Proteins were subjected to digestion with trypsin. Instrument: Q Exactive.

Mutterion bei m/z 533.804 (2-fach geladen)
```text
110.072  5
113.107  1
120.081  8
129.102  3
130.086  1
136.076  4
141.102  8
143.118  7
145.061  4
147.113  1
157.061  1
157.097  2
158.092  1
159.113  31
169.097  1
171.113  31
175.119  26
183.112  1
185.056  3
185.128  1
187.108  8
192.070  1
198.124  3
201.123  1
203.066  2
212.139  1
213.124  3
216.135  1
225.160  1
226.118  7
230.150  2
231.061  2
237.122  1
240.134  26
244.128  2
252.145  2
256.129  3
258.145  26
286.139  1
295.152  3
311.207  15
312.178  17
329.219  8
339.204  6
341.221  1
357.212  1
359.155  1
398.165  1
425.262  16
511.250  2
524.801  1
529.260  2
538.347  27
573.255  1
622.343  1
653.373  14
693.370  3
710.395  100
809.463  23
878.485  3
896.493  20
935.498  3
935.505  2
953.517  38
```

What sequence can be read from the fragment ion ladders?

A neutral mass of 1065.593 Da follows from the precursor at m/z 533.804 with charge 2+.

Here is the y series, read from the C-terminus and starting from water plus a proton (19.018):
y1 175.119: +156.101 = R
y2 312.178: +137.059 = H
y3 425.262: +113.084 = L/I
y4 538.347: +113.085 = L/I
y5 653.373: +115.026 = D
y6 710.395: +57.022 = G
y7 809.463: +99.068 = V
y8 896.493: +87.030 = S
y9 953.517: +57.024 = G
Beyond the last y ion, up to the whole peptide (MH+): 113.08 = L/I

In the b series, reading runs from the N-terminus and begins at a proton (1.007):
b2 171.113: +170.106 = perhaps A + V, or G + L/I (order unknown)
b3 258.145: +87.032 = S
b4 357.212: +99.067 = V
b6 529.260: +172.048 = perhaps D + G (order unknown)

For the matched peptide, LGSVGDIIHR, the calculated mass is 1065.593 Da. The mass differences alone cannot distinguish L from I.

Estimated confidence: 99%
Fragment ions: 110.072 (imm. H); 129.102 (internal VG-CO); 143.118 (a2); 145.061 (internal GS); 157.097 (internal VG); 158.092 (y1-NH3); 159.113 (internal SV-CO); 169.097 (internal SV-H2O); 171.113 (b2); 175.119 (y1); 187.108 (internal SV); 226.118 (internal GSV-H2O); 230.150 (a3); 240.134 (b3-H2O); 244.128 (internal GSV); 258.145 (b3); 286.139 (internal GDI); 295.152 (y2-NH3); 312.178 (y2); 329.219 (a4); 339.204 (b4-H2O); 357.212 (b4); 359.155 (internal SVGD); 425.262 (y3); 511.250 (b6-H2O); 524.801 (prec-H2O++); 529.260 (b6); 538.347 (y4); 653.373 (y5); 693.370 (y6-NH3); 710.395 (y6); 809.463 (y7); 878.485 (y8-H2O); 896.493 (y8); 935.505 (y9-H2O); 953.517 (y9)